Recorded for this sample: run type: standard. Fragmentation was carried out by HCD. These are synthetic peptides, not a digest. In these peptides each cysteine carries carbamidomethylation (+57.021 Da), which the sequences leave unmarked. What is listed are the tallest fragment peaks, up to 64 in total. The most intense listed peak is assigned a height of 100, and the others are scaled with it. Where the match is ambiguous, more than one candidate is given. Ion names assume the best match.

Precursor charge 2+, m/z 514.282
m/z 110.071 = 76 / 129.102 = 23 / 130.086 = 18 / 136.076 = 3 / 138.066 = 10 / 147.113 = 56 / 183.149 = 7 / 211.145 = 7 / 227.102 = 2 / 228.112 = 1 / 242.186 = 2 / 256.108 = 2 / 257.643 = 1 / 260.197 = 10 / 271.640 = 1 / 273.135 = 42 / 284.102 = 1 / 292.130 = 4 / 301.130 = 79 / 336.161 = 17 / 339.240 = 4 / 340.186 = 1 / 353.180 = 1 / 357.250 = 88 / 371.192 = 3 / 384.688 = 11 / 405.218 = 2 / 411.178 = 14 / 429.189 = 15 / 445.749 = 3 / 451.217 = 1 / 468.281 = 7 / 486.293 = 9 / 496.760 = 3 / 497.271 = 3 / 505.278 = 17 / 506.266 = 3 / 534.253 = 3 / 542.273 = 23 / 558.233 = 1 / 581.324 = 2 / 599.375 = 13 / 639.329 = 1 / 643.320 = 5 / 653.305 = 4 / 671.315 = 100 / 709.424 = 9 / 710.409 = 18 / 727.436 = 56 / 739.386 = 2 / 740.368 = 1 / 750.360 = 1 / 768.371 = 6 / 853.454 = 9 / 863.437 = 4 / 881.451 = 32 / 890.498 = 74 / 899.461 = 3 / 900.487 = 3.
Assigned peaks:
110.071,imm H
129.102,y1-H2O+
130.086,y1-NH3+
136.076,imm Y
147.113,y1+
183.149,internal PL-CO
211.145,internal PL
227.102,internal EP
242.186,y2-H2O+
260.197,y2+
271.640,b4++
273.135,a2+
292.130,internal YQ
301.130,b2+
336.161,b5++
339.240,y3-H2O+
340.186,internal IEP
353.180,internal QIE-H2O
357.250,y3+
371.192,internal QIE
384.688,b6++
411.178,b3-H2O+
429.189,b3+
445.749,y7++
468.281,y4-H2O+
486.293,y4+
505.278,p-H2O++
534.253,internal YQIE
542.273,b4+
599.375,y5+
643.320,a5+
653.305,b5-H2O+
671.315,b5+
709.424,y6-H2O+
710.409,y6-NH3+
727.436,y6+
740.368,a6+
750.360,b6-H2O+
768.371,b6+
853.454,a7+
863.437,b7-H2O+
881.451,b7+
890.498,y7+
Best match: HYQIEPLK, probability 99%
PTMs: none
Calculated monoisotopic mass: 1026.5498 Da
Observed mass: 1026.549 Da